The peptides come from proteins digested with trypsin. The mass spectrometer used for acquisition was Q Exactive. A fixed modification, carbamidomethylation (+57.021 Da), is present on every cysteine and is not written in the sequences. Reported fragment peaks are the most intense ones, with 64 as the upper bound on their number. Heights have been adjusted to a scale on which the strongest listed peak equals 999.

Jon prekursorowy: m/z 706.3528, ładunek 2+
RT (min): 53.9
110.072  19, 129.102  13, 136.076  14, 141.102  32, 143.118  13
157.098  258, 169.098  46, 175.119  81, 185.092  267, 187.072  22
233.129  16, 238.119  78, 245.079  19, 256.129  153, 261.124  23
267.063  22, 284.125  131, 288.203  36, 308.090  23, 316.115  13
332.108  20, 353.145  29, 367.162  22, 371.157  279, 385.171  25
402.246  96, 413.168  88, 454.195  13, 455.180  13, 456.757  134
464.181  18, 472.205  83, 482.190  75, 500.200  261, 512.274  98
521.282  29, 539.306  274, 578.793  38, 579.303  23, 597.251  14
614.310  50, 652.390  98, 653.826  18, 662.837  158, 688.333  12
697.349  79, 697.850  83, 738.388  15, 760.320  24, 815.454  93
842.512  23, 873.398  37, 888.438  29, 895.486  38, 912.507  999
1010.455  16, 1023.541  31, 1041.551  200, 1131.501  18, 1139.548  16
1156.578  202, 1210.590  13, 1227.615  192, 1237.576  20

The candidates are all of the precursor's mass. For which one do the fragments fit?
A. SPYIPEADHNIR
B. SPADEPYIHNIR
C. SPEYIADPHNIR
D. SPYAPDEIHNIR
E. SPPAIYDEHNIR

B fits best. Matched b and y ions stand at 11 for A, 24 for B, 11 for C, 13 for D and 11 for E.

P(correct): 99%
Interpreted peaks: 110.07 Imm-H, 136.08 Imm-Y, 141.10 int. PA-CO, 157.10 a2, 169.10 int. PA, 175.12 y1, 185.09 b2, 187.07 int. AD, 233.13 int. PY-CO, 238.12 b3-H2O, 245.08 int. DE, 256.13 b3, 261.12 int. PY, 284.13 int. PAD, 288.20 y2, 316.12 int. ADE, 353.15 b4-H2O, 371.16 b4, 402.25 y3, 413.17 int. PADE, 456.76 y7²⁺, 472.21 a5, 482.19 b5-H2O, 500.20 b5, 512.27 y8-H2O²⁺, 521.28 y8²⁺, 539.31 y4, 578.79 y9²⁺, 597.25 b6, 614.31 y10²⁺, 652.39 y5, 653.83 y11-H2O²⁺, 662.84 y11²⁺, 697.35 precursor-H2O²⁺, 697.85 precursor-H2O²⁺ iso1, 760.32 b7, 815.45 y6, 873.40 b8, 895.49 y7-NH3, 912.51 y7, 1010.46 b9, 1023.54 y8-H2O, 1041.55 y8, 1139.55 y9-NH3, 1156.58 y9, 1210.59 y10-NH3, 1227.62 y10, 1237.58 b11